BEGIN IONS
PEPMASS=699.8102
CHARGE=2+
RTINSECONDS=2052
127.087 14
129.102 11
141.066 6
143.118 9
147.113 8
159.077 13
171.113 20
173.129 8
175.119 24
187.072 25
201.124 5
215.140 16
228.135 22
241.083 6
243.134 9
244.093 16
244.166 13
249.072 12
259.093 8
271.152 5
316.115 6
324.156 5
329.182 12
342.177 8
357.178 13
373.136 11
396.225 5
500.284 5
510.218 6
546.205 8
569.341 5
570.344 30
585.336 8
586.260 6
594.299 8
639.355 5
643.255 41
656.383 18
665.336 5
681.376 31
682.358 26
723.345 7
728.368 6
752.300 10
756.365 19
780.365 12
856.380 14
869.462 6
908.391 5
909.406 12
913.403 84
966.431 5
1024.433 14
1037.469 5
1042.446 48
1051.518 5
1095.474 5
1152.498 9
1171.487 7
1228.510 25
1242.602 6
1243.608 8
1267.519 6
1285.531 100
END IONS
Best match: IGGEEGGRPPEADD
ID confidence: 0.99
Chemical formula: C56H87N17O25
Calculated mass: 1397.6059 Da
Precursor error: -0.0 ppm
Intensity explained: 60%
Observed mass: 1397.606 Da
Residues whose order the peaks leave open: G7-R8, P10-A12
Labelled peaks: 143.118 is a2 | 159.077 is internal GE-CO | 171.113 is b2 | 187.072 is internal GE | 228.135 is b3 | 241.083 is internal EE-H2O | 244.093 is internal GGE | 249.072 is y2 | 259.093 is internal EE | 271.152 is internal GGR | 316.115 is internal GEE | 324.156 is internal PPE | 329.182 is a4 | 357.178 is b4 | 373.136 is internal GGEE | 510.218 is internal PPEAD | 546.205 is y5 | 643.255 is y6 | 728.368 is a8 | 756.365 is b8 | 856.380 is y8 | 913.403 is y9 | 1024.433 is y10-H2O | 1042.446 is y10 | 1171.487 is y11 | 1228.510 is y12 | 1267.519 is y13-H2O | 1285.531 is y13

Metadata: Sample species: Homo sapiens. Fragmentation method: HCD.